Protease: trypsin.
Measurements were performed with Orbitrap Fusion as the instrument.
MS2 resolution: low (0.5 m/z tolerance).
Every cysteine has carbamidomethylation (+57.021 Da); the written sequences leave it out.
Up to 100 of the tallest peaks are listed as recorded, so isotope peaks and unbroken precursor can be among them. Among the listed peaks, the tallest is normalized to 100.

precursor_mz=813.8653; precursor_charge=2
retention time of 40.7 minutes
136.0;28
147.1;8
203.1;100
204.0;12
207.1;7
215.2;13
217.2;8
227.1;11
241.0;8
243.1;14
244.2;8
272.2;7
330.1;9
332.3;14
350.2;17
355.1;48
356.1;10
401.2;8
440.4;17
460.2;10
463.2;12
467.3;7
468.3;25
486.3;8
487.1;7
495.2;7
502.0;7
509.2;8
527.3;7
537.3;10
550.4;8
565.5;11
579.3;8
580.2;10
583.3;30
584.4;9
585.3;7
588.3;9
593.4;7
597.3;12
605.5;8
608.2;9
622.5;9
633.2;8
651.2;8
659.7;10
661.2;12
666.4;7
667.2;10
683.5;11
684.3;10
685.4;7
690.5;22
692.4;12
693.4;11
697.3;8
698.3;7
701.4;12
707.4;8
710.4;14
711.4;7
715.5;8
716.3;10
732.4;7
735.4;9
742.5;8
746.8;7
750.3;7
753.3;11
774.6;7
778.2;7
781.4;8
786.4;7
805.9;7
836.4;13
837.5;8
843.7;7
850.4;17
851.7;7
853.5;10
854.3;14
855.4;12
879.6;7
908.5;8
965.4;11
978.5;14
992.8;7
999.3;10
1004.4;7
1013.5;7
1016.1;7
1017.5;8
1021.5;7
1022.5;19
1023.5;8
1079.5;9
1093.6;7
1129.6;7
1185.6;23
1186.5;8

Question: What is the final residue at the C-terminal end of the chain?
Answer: S (serine).

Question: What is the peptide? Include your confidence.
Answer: ELPEQIDTSTYM(+15.99)PS (high, 98%)

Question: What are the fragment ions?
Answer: y2 +PS (203.1) | y3 +M(+15.99) (350.2) | y6 +STY (701.4) | b2 +EL (243.1) | b5 +PEQ (597.3) | b6 +I (710.4) | b9 +DTS (1013.5) | y4-H2O (495.2) | b5-H2O (579.3) | b5-NH3 (580.2) | b6-H2O (692.4) | b8-H2O (908.5) | a2 (215.2) | imm(Y) (136.0) | b6 13C (711.4)

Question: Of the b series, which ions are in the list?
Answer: b2, b5, b6 and b9.

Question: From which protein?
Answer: DEAD-box ATP-dependent RNA helicase 56 (RH56, Q9LFN6), residues 414 to 427 (other genes whose proteins hold it: 7).

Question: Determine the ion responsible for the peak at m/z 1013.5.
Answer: m/z 1013.5, ion b9, the first 9 residues (ELPEQIDTS), charge 1+.

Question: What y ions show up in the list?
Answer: y2, y3 and y6.